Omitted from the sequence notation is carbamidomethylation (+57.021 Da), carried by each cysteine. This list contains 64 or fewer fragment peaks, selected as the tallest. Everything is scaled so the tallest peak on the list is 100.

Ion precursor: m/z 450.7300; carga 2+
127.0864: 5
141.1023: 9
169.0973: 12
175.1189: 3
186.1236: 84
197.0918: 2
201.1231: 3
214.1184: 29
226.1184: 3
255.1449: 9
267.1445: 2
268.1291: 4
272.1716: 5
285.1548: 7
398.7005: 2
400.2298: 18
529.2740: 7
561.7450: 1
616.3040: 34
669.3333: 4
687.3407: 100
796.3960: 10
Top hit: NVASEPGAR, likely, 75%
Peak identities:
687.3407: y7
186.1236: a2
616.3040: y6
214.1184: b2
400.2298: y4
529.2740: y5
285.1548: b3
669.3333: y7-H2O
268.1291: b3-NH3
226.1184: int. PGA
175.1189: y1
267.1445: b3-H2O
197.0918: b2-NH3

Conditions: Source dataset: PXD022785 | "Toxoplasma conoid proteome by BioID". Material from Toxoplasma gondii RH was analysed. The sample: strain: RH Δku80 TATi; material: tachyzoites; treatment: biotin; dose: 150 µM; time: 24 h; medium: ED1 medium in human foreskin fibroblasts; extract: streptavidin pulldown. The protease used was trypsin. The instrument used was Q Exactive.